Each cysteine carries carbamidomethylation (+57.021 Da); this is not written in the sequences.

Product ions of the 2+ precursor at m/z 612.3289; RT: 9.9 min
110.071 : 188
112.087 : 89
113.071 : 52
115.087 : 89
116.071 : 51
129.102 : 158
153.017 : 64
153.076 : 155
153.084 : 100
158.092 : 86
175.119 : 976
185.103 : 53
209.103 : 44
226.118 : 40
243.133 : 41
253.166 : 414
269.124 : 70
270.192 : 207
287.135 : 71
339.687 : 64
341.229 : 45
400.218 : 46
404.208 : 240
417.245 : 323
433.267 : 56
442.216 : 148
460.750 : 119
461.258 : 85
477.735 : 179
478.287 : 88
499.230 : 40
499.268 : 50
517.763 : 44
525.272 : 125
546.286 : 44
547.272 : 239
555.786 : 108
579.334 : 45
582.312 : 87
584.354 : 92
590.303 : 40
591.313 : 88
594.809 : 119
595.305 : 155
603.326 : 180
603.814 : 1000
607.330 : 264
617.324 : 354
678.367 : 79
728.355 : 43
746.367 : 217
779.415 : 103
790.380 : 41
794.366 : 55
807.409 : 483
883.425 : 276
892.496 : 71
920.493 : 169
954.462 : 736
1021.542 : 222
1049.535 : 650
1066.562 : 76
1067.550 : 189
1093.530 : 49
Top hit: IRAHEAELER (confidence 99%)
PTMs: none
Formula: C51H86N18O17
Calculated mass: 1222.6418 Da
Intensity explained: 83%
Cleavages seen: 9 of 9
Labelled peaks: 110.071 = imm(H); 112.087 = imm(R-NH3); 158.092 = y1-NH3; 175.119 = y1; 209.103 = AH internal; 243.133 = EL internal; 253.166 = b2-NH3; 270.192 = b2; 287.135 = y2-NH3; 339.687 = b6²⁺; 341.229 = b3; 400.218 = y3-NH3; 404.208 = b7²⁺; 417.245 = y3; 442.216 = y7²⁺; 460.750 = b8²⁺; 461.258 = b4-NH3; 477.735 = y8²⁺; 478.287 = b4; 525.272 = b9²⁺; 546.286 = y4; 547.272 = y9-NH3²⁺; 555.786 = y9²⁺; 579.334 = a5; 590.303 = b5-NH3; 603.326 = precursor-H2O²⁺; 603.814 = precursor-NH3²⁺; 607.330 = b5; 617.324 = y5; 678.367 = b6; 728.355 = y6-H2O; 746.367 = y6; 779.415 = a7; 790.380 = b7-NH3; 807.409 = b7; 883.425 = y7; 892.496 = a8; 920.493 = b8; 954.462 = y8; 1021.542 = a9; 1049.535 = b9; 1093.530 = y9-NH3

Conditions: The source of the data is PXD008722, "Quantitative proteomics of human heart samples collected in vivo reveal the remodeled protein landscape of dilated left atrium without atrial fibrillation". The sample derives from Homo sapiens. Sample details: material: right atrium biopsy; clinical group: mitral valve regurgitation; fraction: 11. Enzyme used for proteolysis: trypsin. Precursors were fragmented using HCD; instrument: Q Exactive.